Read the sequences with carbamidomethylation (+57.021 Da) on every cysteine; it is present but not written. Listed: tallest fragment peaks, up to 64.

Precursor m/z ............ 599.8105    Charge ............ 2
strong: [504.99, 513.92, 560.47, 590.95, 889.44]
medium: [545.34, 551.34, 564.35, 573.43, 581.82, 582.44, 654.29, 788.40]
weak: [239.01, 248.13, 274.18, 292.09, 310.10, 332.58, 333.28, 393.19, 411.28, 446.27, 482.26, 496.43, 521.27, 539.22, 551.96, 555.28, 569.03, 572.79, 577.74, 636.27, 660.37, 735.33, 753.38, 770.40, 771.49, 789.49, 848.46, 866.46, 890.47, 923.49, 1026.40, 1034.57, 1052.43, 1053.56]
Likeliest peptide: ATHTQDVLGEK
ID confidence: 99%
Could also be: n/a
Molecular formula: C50H83N15O19; Calculated monoisotopic mass: 1197.5990 Da; Backbone bonds with an ion: 10 of 10; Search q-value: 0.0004; Protein match: Small ribosomal subunit protein uS3 (rps3, O60128); Protein's organism: Schizosaccharomyces pombe
Interpreted peaks: y3 = 333.28 | y4 = 446.27 | y5 = 545.34 | y6 = 660.37 | y7 = 788.40 | y8 = 889.44 | y9 = 1026.40 | y9++ = 513.92 | y10++ = 564.35 | b3 = 310.10 | b4 = 411.28 | b5 = 539.22 | b6 = 654.29 | b7 = 753.38 | b8 = 866.46 | b9 = 923.49 | b10 = 1052.43 | y7-NH3 = 771.49 | y9-H2O++ = 504.99 | y10-H2O++ = 555.28 | b5-H2O = 521.27 | b6-H2O = 636.27 | b8-H2O = 848.46 | precursor-H2O++ = 590.95 | y7 iso1 = 789.49 | y8 iso1 = 890.47 | b10 iso1 = 1053.56

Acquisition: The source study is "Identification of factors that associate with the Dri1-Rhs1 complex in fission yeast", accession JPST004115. Sample: Schizosaccharomyces pombe. The sample: treatment: mock pull-down. Protease used: trypsin. The spectra were recorded on LTQ Orbitrap. Expect fragment mass errors of up to 0.5 m/z.